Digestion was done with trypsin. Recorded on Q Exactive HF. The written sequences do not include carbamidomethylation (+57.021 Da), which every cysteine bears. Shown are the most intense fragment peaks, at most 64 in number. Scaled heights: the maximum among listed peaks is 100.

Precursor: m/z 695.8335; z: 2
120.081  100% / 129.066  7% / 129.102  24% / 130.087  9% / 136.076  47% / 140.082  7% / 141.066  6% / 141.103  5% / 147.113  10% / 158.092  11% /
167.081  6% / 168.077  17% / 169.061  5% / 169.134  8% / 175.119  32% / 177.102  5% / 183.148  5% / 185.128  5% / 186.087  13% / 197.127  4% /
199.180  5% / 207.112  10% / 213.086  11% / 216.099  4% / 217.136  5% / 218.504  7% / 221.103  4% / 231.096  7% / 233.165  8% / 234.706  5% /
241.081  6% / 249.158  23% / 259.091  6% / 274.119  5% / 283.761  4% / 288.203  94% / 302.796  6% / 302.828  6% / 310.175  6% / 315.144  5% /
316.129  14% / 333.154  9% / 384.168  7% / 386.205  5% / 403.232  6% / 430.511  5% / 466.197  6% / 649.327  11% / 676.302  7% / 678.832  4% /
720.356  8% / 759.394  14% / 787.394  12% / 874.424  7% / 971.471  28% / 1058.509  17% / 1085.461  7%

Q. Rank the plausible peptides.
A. QGFSPDNELDIR
Chance of being right: 99%
Next best: none

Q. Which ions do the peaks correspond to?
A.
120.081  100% [imm. F] / 129.066  7% [none] / 129.102  24% [none] / 130.087  9% [none] / 136.076  47% [none] / 140.082  7% [none] / 141.066  6% [none] / 141.103  5% [none] / 147.113  10% [none] / 158.092  11% [a2] /
167.081  6% [none] / 168.077  17% [b2-H2O] / 169.061  5% [b2-NH3] / 169.134  8% [none] / 175.119  32% [y1] / 177.102  5% [none] / 183.148  5% [none] / 185.128  5% [none] / 186.087  13% [b2] / 197.127  4% [none] /
199.180  5% [none] / 207.112  10% [none] / 213.086  11% [PD internal] / 216.099  4% [none] / 217.136  5% [none] / 218.504  7% [none] / 221.103  4% [none] / 231.096  7% [none] / 233.165  8% [none] / 234.706  5% [none] /
241.081  6% [none] / 249.158  23% [none] / 259.091  6% [none] / 274.119  5% [none] / 283.761  4% [none] / 288.203  94% [y2] / 302.796  6% [none] / 302.828  6% [none] / 310.175  6% [none] / 315.144  5% [b3-H2O] /
316.129  14% [b3-NH3] / 333.154  9% [b3] / 384.168  7% [none] / 386.205  5% [y3-NH3] / 403.232  6% [y3] / 430.511  5% [none] / 466.197  6% [none] / 649.327  11% [none] / 676.302  7% [none] / 678.832  4% [none] /
720.356  8% [none] / 759.394  14% [y6] / 787.394  12% [none] / 874.424  7% [y7] / 971.471  28% [y8] / 1058.509  17% [y9] / 1085.461  7% [b10-H2O]